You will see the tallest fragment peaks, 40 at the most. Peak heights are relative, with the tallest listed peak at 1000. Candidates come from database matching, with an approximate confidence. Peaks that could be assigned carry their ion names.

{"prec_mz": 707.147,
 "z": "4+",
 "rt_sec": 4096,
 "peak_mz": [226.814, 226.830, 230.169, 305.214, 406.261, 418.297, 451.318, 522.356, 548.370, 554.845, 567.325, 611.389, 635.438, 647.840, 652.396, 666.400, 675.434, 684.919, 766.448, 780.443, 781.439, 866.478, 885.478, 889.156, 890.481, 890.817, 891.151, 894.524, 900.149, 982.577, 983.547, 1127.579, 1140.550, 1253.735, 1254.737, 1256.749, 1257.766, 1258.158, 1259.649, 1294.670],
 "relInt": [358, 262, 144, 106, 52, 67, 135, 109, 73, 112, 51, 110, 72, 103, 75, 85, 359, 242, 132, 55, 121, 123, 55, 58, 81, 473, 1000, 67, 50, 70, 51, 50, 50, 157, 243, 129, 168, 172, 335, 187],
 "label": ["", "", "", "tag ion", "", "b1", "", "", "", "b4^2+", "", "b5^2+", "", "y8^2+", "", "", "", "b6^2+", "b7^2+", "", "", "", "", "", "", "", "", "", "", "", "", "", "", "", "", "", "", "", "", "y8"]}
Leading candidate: (tmtpro)-IK(tmtpro)EELFYPSNEEK(tmtpro)MR, probability 90%
Formula: C109[13C]21H208N24[15N]6O36S | Calculated monoisotopic mass: 2824.5615 Da | Neutral mass: 2824.559 Da | Order not fixed by the main ion series: K2-E4, P8-R15

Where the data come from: The proteins underwent trypsin digestion. Acquired on Orbitrap Fusion Lumos.